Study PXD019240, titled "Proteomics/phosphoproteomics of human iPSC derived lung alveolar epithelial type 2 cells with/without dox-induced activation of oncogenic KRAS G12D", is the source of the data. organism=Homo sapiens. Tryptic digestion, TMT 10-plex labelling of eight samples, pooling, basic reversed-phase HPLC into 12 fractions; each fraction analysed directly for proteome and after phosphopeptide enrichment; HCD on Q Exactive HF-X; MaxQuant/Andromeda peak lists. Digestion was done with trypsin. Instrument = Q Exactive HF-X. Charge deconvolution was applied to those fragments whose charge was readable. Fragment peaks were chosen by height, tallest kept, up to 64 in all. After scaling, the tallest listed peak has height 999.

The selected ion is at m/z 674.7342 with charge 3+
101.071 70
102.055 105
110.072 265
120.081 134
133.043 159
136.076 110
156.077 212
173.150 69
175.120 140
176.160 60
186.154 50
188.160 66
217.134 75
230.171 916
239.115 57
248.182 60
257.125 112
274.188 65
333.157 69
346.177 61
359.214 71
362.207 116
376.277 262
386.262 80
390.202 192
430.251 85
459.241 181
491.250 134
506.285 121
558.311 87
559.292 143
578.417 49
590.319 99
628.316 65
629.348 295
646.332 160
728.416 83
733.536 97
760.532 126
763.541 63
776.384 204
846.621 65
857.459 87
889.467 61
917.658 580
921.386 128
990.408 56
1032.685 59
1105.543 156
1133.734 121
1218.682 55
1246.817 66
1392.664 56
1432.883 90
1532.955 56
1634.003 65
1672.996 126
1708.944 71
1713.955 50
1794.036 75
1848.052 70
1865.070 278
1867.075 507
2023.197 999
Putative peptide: (tmt)-C(cam)TVGEITDALK(tmt)K(tmt) 0.99
Modified residues: a TMT 6/10/11-plex tag on the N-terminus, carbamidomethylation on C1, a TMT 6/10/11-plex tag on K11 and a TMT 6/10/11-plex tag on K12
Formula: C80[13C]12H159N18[15N]3O26S
Theoretical neutral mass: 2021.1799 Da
Bond coverage: 10 of 11
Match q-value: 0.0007
Source protein: Methylmalonyl-CoA mutase, mitochondrial (MMUT, P22033)
Protein positions: 560-571
Taxon: Homo sapiens
Precursor neutral mass: 2021.181 Da
Order not fixed by the main ion series: G4-E5
Marked peaks:
mz,ion
230.17,intact tag
917.66,y4
376.28,y1
776.38,b5
390.20,b1
133.04,C(cam) immonium
1105.54,b8
491.25,b2
1133.73,y6
362.21,a1
102.06,E immonium
590.32,b3
733.54,y2
1432.88,y9
1246.82,y7
846.62,y3
889.47,b6
1032.69,y5